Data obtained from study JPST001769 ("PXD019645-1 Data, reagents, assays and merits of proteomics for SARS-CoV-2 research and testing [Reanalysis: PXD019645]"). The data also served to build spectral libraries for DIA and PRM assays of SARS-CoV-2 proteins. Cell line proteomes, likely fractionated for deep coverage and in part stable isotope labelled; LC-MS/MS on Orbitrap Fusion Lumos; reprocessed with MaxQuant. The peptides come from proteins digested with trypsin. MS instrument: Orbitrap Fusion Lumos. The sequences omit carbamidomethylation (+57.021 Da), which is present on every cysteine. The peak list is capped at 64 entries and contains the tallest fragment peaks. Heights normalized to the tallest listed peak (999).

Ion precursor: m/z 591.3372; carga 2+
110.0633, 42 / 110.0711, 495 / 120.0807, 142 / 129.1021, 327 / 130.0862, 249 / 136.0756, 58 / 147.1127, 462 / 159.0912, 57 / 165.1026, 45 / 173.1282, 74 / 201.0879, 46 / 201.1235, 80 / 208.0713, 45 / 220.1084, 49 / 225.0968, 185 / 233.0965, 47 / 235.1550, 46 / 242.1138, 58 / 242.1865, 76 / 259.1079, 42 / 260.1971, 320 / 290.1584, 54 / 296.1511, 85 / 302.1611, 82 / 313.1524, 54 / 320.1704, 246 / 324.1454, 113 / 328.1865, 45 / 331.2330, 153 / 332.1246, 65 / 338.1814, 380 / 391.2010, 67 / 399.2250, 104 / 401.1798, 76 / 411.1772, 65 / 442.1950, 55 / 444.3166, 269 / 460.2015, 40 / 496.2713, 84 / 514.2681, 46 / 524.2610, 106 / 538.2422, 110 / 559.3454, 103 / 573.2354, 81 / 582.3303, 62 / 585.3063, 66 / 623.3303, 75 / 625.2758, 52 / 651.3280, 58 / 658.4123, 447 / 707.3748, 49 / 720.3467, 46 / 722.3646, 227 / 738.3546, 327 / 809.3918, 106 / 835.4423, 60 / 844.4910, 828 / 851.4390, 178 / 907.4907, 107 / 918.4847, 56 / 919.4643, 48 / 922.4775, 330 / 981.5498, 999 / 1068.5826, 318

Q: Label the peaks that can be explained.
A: 147.1127 -> y1 +K | 260.1971 -> y2 +L | 331.2330 -> y3 +A | 444.3166 -> y4 +I | 559.3454 -> y5 +D | 658.4123 -> y6 +V | 844.4910 -> y7 +W | 981.5498 -> y8 +H | 1068.5826 -> y9 +S | 201.1235 -> b2 +LS | 338.1814 -> b3 +H | 524.2610 -> b4 +W | 623.3303 -> b5 +V | 738.3546 -> b6 +D | 851.4390 -> b7 +I | 922.4775 -> b8 +A | 129.1021 -> y1-H2O | 130.0862 -> y1-NH3 | 242.1865 -> y2-H2O | 320.1704 -> b3-H2O | 720.3467 -> b6-H2O | 173.1282 -> a2 | 582.3303 -> precursor-H2O(2+) | 225.0968 -> int(SH) | 296.1511 -> int(HW-CO) | 324.1454 -> int(HW) | 328.1865 -> int(VDI) | 399.2250 -> int(VDIA) | 401.1798 -> int(WVD) | 411.1772 -> int(SHW) | 514.2681 -> int(WVDI) | 538.2422 -> int(HWVD) | 110.0711 -> Imm-H | 159.0912 -> Imm-W

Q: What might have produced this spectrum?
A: LSHWVDIALK
Est. probability: 0.99

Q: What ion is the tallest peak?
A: The identity of the m/z 981.5498 peak is y8: the last 8 residues (HWVDIALK), charge 1+.

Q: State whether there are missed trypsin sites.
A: Count: 0.